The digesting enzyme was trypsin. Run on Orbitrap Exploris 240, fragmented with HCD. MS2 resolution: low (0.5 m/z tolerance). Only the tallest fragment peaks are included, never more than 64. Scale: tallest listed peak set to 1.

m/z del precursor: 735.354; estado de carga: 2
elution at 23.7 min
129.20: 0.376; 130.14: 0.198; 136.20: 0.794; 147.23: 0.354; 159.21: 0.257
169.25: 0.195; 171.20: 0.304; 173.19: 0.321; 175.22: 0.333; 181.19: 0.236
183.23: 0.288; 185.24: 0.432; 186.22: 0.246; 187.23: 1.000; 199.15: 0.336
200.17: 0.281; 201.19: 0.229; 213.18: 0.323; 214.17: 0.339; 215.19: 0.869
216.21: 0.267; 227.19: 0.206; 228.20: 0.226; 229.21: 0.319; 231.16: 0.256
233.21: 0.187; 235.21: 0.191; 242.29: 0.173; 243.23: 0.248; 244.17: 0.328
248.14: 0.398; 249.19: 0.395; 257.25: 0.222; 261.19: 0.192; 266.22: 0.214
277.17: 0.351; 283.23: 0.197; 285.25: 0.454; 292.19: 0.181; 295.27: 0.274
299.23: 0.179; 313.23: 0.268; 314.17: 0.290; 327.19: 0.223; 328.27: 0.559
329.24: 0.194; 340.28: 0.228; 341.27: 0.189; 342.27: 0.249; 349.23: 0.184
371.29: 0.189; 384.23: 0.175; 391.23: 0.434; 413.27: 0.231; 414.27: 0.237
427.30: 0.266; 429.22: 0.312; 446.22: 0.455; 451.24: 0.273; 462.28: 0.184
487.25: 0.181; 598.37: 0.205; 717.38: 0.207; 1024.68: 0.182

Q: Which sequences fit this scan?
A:
  DVLVFHQGQPTND (0.99)

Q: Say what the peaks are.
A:
187.23 → a2
215.19 → b2
231.16 → y2-NH3
248.14 → y2
328.27 → b3
349.23 → y3
427.30 → b4
446.22 → y4
1024.68 → b9

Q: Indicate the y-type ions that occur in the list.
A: y2, y3 and y4.

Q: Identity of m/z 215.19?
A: Peak m/z 215.19 -> b2: the first 2 residues (DV), charge 1+.

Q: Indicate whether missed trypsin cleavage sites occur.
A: None.